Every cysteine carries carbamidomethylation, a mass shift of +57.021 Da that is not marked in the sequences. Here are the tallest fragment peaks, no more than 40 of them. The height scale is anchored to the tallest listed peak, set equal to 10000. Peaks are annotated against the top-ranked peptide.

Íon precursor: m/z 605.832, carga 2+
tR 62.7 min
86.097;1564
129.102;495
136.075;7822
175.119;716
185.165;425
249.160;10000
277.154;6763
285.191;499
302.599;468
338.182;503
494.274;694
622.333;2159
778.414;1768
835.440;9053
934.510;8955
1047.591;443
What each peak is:
175.119  y1
338.182  y2
494.274  y4
622.333  y5
778.414  y7
835.440  y8
934.510  y9
1047.591  y10
277.154  b2
249.160  a2
86.097  L/I immonium
136.075  Y immonium
Best match: YLVGGVQGVYR 99%
PTMs: none; Chemical formula: C56H87N15O15; Calculated mass: 1209.6506 Da; Explained intensity: 96%; Backbone bonds with an ion: 8 of 10; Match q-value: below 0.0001; Protein match: DNA-directed RNA polymerase subunit beta' (rpoC, A0AAJ5VCT3); Residues: 1106-1116; Neutral mass: 1209.649 Da

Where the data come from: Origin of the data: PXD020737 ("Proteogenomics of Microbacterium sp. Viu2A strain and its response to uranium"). Sample source (organism): Microbacterium sp. The sample: strain: Viu2A. Digestion protease: trypsin. MS used: Q Exactive HF.